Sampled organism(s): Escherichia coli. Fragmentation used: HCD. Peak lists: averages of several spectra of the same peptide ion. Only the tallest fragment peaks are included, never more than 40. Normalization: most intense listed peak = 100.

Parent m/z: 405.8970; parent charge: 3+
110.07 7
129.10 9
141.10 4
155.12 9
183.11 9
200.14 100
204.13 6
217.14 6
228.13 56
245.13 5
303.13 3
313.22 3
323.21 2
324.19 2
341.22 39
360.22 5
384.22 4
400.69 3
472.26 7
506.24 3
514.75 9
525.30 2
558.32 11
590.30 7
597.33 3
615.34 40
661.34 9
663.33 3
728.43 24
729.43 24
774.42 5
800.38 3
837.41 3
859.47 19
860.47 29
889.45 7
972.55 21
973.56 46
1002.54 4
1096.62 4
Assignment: NILM(ox)IGPTGVGK
Probability: 0.99
Modified residues: oxidation on M4
Molecular formula: C53H94N14O16S
Protein: ATP-dependent protease ATPase subunit HslU (hslU, P0A6H5)
Assigned peaks: 204.13 [y2]; 360.22 [y4]; 558.32 [y6]; 615.34 [y7]; 728.43 [y8]; 228.13 [b2]; 341.22 [b3]; 129.10 [y1-H2O]; 597.33 [y7-H2O]; 323.21 [b3-H2O]; 324.19 [b3-NH3]; 200.14 [a2]; 313.22 [a3]